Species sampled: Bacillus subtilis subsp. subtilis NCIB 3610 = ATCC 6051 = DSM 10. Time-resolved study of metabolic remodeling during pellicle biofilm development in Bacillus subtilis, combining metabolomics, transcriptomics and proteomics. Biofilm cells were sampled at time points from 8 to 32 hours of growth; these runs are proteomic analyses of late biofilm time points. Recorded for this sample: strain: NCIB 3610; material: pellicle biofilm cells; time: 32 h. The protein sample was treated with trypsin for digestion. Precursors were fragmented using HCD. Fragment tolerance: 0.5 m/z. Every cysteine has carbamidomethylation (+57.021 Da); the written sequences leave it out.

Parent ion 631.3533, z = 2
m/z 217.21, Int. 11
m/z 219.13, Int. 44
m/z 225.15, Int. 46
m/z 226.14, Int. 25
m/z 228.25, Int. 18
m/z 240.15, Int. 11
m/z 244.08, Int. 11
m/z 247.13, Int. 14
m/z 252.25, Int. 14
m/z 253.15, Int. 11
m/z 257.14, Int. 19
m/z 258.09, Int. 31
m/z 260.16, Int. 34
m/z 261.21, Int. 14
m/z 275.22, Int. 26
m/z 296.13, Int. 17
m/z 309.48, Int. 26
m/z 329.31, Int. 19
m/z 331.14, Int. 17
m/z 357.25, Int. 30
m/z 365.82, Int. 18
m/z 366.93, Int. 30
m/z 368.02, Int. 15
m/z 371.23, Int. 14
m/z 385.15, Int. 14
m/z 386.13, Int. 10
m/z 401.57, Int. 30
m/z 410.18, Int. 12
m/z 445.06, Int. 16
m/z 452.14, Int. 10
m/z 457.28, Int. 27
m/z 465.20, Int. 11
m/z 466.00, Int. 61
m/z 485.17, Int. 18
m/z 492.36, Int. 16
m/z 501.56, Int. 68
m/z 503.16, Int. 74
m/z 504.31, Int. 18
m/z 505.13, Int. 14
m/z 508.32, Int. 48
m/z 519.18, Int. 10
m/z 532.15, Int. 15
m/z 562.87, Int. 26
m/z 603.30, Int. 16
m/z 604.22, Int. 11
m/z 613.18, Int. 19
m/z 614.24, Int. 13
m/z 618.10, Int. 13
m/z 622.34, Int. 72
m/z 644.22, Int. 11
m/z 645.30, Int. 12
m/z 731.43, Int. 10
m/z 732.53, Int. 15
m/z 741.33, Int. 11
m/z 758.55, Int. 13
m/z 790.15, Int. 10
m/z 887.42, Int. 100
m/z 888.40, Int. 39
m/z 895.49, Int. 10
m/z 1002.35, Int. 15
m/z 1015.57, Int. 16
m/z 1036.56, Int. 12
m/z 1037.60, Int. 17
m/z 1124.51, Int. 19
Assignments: 219.13 is a2, 247.13 is b2, 257.14 is y2-18, 275.22 is y2, 357.25 is b3-18, 503.16 is y4, 504.31 is y4+i, 508.32 is y9^2, 622.34 is parent-18^2, 741.33 is b7-18, 887.42 is y8, 888.40 is y8+i, 1015.57 is y9
Best hit: FVKPSVTPMQK (99%)
Calculated monoisotopic mass: 1260.6900 Da | Share of listed intensity explained: 35% | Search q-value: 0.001 | Source protein: Polyketide synthase PksN (pksN, O31782) | Species: Bacillus subtilis | Observed mass: 1260.692 Da